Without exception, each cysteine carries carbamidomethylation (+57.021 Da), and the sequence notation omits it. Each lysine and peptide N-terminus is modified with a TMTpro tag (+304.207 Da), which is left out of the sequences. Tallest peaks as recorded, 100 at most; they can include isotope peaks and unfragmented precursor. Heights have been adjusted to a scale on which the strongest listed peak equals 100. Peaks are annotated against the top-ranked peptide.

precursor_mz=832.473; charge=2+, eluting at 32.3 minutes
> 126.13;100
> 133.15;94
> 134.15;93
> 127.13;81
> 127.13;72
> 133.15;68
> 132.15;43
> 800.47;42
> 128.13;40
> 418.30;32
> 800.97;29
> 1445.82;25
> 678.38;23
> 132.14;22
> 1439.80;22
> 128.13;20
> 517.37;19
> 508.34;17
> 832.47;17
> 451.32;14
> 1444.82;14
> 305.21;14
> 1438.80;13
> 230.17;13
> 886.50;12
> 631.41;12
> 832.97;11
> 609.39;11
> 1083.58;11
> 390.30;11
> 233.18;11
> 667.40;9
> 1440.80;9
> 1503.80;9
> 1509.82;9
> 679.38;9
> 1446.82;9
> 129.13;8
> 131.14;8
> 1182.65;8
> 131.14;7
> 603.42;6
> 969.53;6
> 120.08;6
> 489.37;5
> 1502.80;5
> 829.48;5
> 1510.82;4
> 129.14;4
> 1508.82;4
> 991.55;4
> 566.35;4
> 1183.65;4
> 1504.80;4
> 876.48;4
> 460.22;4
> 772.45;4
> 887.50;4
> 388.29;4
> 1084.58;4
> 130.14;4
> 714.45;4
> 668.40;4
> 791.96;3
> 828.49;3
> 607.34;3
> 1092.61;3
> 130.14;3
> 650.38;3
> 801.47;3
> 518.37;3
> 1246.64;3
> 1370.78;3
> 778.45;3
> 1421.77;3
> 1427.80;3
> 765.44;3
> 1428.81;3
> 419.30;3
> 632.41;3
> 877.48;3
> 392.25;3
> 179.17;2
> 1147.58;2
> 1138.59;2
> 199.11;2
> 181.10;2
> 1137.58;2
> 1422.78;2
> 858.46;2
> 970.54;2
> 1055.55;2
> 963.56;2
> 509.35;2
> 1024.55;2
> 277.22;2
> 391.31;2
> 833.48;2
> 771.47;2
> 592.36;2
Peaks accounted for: 126.13 tag reporter, 133.15 tag reporter, 134.15 tag reporter, 127.13 tag reporter, 127.13 tag reporter, 133.15 tag reporter, 132.15 tag reporter, 800.47 precursor-64(2+), 128.13 tag reporter, 418.30 b1, 800.97 precursor-64(2+) M+1, 132.14 tag reporter, 128.13 tag reporter, 517.37 b2, 508.34 y2, 832.47 precursor(2+), 451.32 y1, 305.21 cleaved tag, 886.50 y6, 631.41 b3, 832.97 precursor(2+) M+1, 609.39 y3, 1083.58 y8-64, 390.30 a1, 129.13 tag reporter, 131.14 tag reporter, 1182.65 y9-64, 131.14 tag reporter, 603.42 a3, 969.53 y7-64, 489.37 a2, 829.48 y5, 129.14 tag reporter, 991.55 b7-64, 1183.65 y9-64 M+1, 772.45 y4, 887.50 y6 M+1, 1084.58 y8-64 M+1, 130.14 tag reporter, 714.45 b4-64, 828.49 b6-64, 1092.61 b8-64, 130.14 tag reporter, 801.47 precursor-64(2+) M+2, 518.37 b2 M+1, 1246.64 y9, 778.45 b4, 419.30 b1 M+1, 632.41 b3 M+1, 1147.58 y8, 1138.59 b8-18, 970.54 y7-64 M+1, 1055.55 b7, 509.35 y2 M+1, 391.31 a1 M+1, 833.48 precursor(2+) M+2, 771.47 b5-64, 592.36 y3-17
Match: LVNM(ox)GGYTGK
Probability: 99%
Molecular formula: C61[13C]14H124N14[15N]4O21S; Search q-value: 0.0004; Observed mass: 1662.931 Da; Order not shown by the fragments: none

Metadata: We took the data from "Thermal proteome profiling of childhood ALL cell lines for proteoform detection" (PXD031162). The sample derives from Homo sapiens. The sample: material: cells; health: childhood B cell precursor acute lymphoblastic leukemia; extract: soluble protein after heat treatment; fraction: 56. The protein sample was treated with trypsin for digestion. Which instrument and fragmentation? Q Exactive HF and HCD.